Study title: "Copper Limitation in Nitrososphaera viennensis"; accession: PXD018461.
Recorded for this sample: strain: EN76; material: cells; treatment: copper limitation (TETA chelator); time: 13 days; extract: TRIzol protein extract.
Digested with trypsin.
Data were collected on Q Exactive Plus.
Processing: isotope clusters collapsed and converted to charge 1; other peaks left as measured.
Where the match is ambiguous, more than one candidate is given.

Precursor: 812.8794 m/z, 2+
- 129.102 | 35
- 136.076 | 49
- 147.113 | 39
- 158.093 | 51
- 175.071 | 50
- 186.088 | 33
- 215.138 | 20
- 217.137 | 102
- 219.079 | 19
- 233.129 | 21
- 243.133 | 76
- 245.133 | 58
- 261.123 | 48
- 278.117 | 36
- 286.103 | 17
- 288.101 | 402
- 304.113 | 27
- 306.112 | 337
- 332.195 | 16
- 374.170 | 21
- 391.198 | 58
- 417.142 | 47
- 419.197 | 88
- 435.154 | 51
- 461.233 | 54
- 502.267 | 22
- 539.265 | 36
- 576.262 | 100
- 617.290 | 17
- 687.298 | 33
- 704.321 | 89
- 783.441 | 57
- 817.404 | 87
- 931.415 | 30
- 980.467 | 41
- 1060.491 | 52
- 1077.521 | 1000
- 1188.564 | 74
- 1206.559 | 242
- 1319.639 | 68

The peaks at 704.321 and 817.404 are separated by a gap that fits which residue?
The separation is 113.083, consistent with leucine or isoleucine (L/I) at residue mass 113.084.

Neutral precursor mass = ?
1623.744 Da, which is the difference m/z − 1.00728 multiplied by 2.

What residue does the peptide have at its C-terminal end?
K (lysine).

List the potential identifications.
SSMIEPYLQDENAK 99%

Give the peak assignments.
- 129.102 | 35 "y1-H2O"
- 136.076 | 49 "immonium Y"
- 147.113 | 39 "y1"
- 158.093 | 51 "internal NA-CO"
- 175.071 | 50 "b2"
- 186.088 | 33 "internal NA"
- 215.138 | 20 "internal IE-CO"
- 217.137 | 102 "internal MI-CO"
- 219.079 | 19 "internal SM"
- 233.129 | 21 "internal PY-CO"
- 243.133 | 76 "internal IE"
- 245.133 | 58 "internal MI"
- 261.123 | 48 "internal PY"
- 278.117 | 36 "a3"
- 286.103 | 17 "?"
- 288.101 | 402 "b3-H2O"
- 304.113 | 27 "?"
- 306.112 | 337 "b3"
- 332.195 | 16 "y3"
- 374.170 | 21 "?"
- 391.198 | 58 "a4"
- 417.142 | 47 "?"
- 419.197 | 88 "b4"
- 435.154 | 51 "?"
- 461.233 | 54 "y4"
- 502.267 | 22 "internal PYLQ"
- 539.265 | 36 "y9++"
- 576.262 | 100 "y5"
- 617.290 | 17 "internal PYLQD"
- 687.298 | 33 "y6-NH3"
- 704.321 | 89 "y6"
- 783.441 | 57 "?"
- 817.404 | 87 "y7"
- 931.415 | 30 "?"
- 980.467 | 41 "y8"
- 1060.491 | 52 "y9-NH3"
- 1077.521 | 1000 "y9"
- 1188.564 | 74 "?"
- 1206.559 | 242 "y10"
- 1319.639 | 68 "y11"

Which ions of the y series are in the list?
y1, y3, y4, y5, y6, y7, y8, y9, y10 and y11.

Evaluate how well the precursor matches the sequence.
m/z (calc) = 812.8798; error = -0.5 ppm.

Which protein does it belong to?
3-oxoacyl-(Acyl-carrier-protein) reductase (fabG, A0A060HK75), residues 193 to 206.